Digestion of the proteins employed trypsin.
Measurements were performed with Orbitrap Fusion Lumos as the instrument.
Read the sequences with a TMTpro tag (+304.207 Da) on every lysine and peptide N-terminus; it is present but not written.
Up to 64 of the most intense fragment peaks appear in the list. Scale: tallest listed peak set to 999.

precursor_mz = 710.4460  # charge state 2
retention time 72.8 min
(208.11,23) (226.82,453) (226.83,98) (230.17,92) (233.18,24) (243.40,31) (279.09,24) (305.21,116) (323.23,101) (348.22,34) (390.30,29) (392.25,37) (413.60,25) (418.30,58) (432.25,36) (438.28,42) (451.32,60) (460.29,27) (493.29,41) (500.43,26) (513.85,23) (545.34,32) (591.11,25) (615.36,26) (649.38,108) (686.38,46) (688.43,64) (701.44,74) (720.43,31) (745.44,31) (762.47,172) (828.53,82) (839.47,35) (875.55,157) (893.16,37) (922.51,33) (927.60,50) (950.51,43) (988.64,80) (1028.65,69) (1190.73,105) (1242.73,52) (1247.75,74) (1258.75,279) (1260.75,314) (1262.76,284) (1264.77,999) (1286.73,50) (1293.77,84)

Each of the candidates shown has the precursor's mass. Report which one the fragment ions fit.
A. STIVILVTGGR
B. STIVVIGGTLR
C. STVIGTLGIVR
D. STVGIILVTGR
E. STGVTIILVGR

Answer D: STVGIILVTGR.

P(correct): 0.99
What each peak is: cleaved tag (305.21) | b1 (392.25) | y4 (432.25) | b2 (493.29) | y5 (545.34) | b4 (649.38) | parent-18(2+) (701.44) | b5 (762.47) | y8 (828.53) | b6 (875.55) | y9 (927.60) | b7 (988.64) | y10 (1028.65)